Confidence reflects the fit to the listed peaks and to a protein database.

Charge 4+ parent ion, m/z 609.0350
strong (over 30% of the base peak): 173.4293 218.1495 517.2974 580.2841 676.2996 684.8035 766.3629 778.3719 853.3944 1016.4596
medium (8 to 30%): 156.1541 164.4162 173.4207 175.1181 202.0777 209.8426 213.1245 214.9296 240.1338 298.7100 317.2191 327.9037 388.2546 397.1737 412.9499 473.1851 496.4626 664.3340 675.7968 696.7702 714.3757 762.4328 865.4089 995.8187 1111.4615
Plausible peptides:
  EKSEYKMEIDDLSSNM[Oxidation]EAVAK: 0.85
Chemical formula: C101H165N25O40S2
Theoretical neutral mass: 2432.1087 Da
Precursor mass error: +0.9 ppm
Bond coverage: 8 of 20
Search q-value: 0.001
Measured neutral mass: 2432.111 Da
Residues the ladder does not order: E1-D11, L12-S13, A20-K21
Marked peaks: 218.1495 y2, 684.8035 b11^2, 517.2974 y5, 676.2996 b11-18^2 isotope, 778.3719 y7, 240.1338 b2-18, 675.7968 b11-18^2, 317.2191 y3, 865.4089 y8, 388.2546 y4, 664.3340 y6, 714.3757 y7-64, 473.1851 internal-EIDD

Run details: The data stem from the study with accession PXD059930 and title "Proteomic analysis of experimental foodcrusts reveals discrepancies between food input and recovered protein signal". Foodcrust extracted in 6 M GuHCl, reduced/alkylated (TCEP/CAA), SP3 bead clean-up, trypsin digestion, C18 ZipTip desalting; nanoLC C18 on Orbitrap Fusion, positive mode DDA top12, HCD. Protease used: trypsin. Acquired on Orbitrap Fusion with HCD.